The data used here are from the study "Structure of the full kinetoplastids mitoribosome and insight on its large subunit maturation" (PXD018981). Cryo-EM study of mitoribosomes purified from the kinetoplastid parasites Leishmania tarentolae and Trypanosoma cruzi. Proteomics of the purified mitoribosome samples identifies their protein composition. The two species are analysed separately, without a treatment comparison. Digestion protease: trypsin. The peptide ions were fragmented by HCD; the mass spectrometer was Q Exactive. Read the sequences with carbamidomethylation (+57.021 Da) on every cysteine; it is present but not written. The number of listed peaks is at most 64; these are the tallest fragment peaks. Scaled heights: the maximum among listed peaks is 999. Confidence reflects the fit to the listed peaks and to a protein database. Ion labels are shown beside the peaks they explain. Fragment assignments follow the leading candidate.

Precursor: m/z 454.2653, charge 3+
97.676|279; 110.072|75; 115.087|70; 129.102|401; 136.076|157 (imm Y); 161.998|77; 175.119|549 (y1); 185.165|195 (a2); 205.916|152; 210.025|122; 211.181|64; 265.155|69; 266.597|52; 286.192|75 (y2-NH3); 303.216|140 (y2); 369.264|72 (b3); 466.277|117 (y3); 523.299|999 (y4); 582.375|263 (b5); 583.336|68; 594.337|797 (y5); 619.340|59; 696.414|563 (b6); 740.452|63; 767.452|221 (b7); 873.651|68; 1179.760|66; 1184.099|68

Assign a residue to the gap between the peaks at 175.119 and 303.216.
Taking the difference yields 128.097, in agreement with lysine (K), residue mass 128.095.

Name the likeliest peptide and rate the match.
IVRVNNAAGYKR
Conf.: 99%
Competing matches: none close

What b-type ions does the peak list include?
b3, b5, b6 and b7.

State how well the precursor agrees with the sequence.
theoretical_mz=454.2651; error=+0.4 ppm.

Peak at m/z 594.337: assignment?
The peak at m/z 594.337 is the ion y5, which here means the last 5 residues (AGYKR), charge 1+.

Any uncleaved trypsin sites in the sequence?
Missed cleavage count: 2; located after R3 and K11.